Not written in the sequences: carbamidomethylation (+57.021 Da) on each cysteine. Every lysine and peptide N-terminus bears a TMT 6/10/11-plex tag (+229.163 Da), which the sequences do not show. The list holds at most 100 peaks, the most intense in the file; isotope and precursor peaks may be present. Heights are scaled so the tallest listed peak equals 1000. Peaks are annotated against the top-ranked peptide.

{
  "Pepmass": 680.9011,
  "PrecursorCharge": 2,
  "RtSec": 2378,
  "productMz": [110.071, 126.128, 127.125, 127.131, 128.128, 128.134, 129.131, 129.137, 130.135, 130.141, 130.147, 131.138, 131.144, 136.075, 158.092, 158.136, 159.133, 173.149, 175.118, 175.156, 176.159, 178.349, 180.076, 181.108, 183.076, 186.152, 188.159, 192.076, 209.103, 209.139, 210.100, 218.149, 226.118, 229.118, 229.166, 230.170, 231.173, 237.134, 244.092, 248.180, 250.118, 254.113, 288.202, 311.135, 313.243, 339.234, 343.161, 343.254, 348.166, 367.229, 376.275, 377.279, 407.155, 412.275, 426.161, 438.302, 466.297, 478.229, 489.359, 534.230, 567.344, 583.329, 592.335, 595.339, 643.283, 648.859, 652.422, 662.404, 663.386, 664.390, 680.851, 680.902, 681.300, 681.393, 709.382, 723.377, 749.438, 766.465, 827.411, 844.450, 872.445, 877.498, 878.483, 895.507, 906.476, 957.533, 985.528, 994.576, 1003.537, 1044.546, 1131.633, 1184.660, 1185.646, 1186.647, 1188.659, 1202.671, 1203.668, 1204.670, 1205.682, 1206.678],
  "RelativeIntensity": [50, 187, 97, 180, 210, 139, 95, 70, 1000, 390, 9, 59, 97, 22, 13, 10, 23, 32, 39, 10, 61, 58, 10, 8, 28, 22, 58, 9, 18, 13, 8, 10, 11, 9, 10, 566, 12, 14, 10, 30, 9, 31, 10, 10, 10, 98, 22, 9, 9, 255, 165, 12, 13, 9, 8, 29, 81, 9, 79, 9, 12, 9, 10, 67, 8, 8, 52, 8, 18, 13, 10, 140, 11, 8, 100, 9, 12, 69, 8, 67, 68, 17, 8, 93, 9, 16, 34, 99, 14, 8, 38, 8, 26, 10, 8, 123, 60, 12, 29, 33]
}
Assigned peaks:
110.071,imm H
126.128,reporter
127.125,reporter
127.131,reporter
128.128,reporter
128.134,reporter
129.131,reporter
129.137,reporter
130.135,reporter
130.141,reporter
130.147,reporter
131.138,reporter
131.144,reporter
136.075,imm Y
229.118,VE internal
230.170,tag ion
231.173,tag ion 13C
244.092,EN internal
339.234,a1
343.161,VEN internal
367.229,b1
376.275,y1
377.279,y1 13C
407.155,ENY internal
438.302,a2
466.297,b2
489.359,y2
567.344,a3
595.339,b3
652.422,y3
680.902,precursor^2
709.382,b4
749.438,y4-17
766.465,y4
844.450,a5
872.445,b5
877.498,y5-18
878.483,y5-17
895.507,y5
957.533,a6
985.528,b6
994.576,y6
Peptide: HVENYLK
Reliability: very strong
Not ruled out: n/a
Modifications: only the fixed ones
Mass error: -2.9 ppm
Measured neutral mass: 1359.788 Da
Order taken from the database: none

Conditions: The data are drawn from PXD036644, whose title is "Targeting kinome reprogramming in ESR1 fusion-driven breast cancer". The study's record names Homo sapiens and Mus musculus. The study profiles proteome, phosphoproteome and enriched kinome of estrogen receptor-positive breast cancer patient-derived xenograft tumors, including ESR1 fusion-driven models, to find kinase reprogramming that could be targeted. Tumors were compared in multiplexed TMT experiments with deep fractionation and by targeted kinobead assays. Sample details: material: patient-derived xenograft tumor; clinical group: ER-positive breast cancer; fraction: 04. Peptides were generated by digestion with trypsin. Instrument and fragmentation method: LTQ Orbitrap, HCD.